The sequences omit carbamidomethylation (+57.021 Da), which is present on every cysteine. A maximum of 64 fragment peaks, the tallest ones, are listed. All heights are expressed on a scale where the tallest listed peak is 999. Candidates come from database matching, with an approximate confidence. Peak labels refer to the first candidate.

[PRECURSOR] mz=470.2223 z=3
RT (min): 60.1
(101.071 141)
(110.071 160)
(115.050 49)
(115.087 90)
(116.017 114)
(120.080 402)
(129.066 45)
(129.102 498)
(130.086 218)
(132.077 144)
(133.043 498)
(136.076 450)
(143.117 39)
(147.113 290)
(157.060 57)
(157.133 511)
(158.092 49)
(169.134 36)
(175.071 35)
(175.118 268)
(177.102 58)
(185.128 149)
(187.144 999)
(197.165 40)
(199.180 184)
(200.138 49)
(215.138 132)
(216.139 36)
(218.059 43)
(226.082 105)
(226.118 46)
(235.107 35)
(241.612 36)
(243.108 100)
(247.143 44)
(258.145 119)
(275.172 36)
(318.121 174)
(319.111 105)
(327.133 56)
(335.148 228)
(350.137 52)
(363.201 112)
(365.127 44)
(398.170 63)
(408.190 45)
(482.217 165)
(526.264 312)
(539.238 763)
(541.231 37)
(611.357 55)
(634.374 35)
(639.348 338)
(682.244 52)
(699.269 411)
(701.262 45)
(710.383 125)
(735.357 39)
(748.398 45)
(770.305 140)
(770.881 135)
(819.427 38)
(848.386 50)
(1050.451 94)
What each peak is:
175.118 y1
335.148 y2
482.217 y3
241.612 y3²⁺
539.238 y4
699.269 y5
350.137 y5²⁺
770.305 y6
200.138 b2
363.201 b3
526.264 b4
639.348 b5
710.383 b6
158.092 y1-NH3
318.121 y2-NH3
682.244 y5-NH3
611.357 a5
157.133 LA-CO internal
185.128 LA internal
218.059 CG internal
235.107 AY internal
327.133 YY internal
365.127 CGF internal
398.170 AYY internal
120.080 F immonium
133.043 C(cam) immonium
136.076 Y immonium
Sequences that fit: {"KAYYLACGFCR": "99%"}
Mods: only the fixed ones
Calculated mass: 1407.6428 Da
Precursor mass error: +1.6 ppm
Protein's organism: Homo sapiens
Residues the ladder does not order: K1-A2

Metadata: The sample derives from Homo sapiens. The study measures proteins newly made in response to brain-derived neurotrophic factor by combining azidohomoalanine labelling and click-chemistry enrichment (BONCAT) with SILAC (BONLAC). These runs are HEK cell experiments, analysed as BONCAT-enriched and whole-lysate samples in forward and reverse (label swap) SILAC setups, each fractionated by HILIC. Proteolysis was carried out with trypsin. Acquired with HCD fragmentation.